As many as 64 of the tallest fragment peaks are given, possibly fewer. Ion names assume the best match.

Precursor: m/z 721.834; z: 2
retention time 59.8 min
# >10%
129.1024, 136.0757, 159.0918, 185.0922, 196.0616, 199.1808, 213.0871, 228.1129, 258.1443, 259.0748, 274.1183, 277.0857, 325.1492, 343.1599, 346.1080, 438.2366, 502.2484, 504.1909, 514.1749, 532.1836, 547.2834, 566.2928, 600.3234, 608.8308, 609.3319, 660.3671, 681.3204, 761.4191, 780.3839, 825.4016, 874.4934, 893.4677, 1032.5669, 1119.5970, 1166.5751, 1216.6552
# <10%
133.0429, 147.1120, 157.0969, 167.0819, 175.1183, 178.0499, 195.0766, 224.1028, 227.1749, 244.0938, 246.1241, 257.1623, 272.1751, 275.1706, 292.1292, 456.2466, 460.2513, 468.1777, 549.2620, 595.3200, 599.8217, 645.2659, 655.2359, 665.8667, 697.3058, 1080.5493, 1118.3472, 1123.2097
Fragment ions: {"129.10": "y1-H2O", "136.08": "imm. Y", "147.11": "y1", "159.09": "imm. W", "213.09": "b2-CH4SO", "257.16": "y2-H2O", "258.14": "y2-NH3", "259.07": "b2-H2O", "275.17": "y2", "277.09": "b2", "343.16": "VDQ internal", "346.11": "b3-H2O", "438.24": "y3", "456.25": "IVDQ internal", "532.18": "b4-H2O", "549.26": "y4-NH3", "566.29": "y4", "645.27": "b5-H2O", "681.32": "y5", "780.38": "y6", "893.47": "y7", "1166.58": "y9"}
Leading candidate: EM(ox)SWIVDQYQK
Posterior probability: 99%
Elemental formula: C64H95N15O21S | Theoretical neutral mass: 1441.6548 Da | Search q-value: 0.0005 | Organism: Drosophila melanogaster | Precursor neutral mass: 1441.653 Da | Residues the ladder does not order: E1-M2, S3-W4
Likely interfering peptide: ILPSGTLTISPTSR, charge 2, m/z 721.92; its peaks: y1 175.12, b2 227.17, y4 460.25, y5 547.28, y6 660.37, y8 874.49, y10 1032.57, y11 1119.60, y12 1216.66

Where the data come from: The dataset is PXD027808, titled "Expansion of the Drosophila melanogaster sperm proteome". Source organism: Drosophila melanogaster. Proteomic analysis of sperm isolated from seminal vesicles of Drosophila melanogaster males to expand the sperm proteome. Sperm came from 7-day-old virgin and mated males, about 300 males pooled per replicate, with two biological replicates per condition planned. The sample: strain: w1118; material: sperm from seminal vesicles; time: 7 days old; medium: cornmeal medium. Peptides were produced with trypsin as the protease. Analysis was carried out on Q Exactive.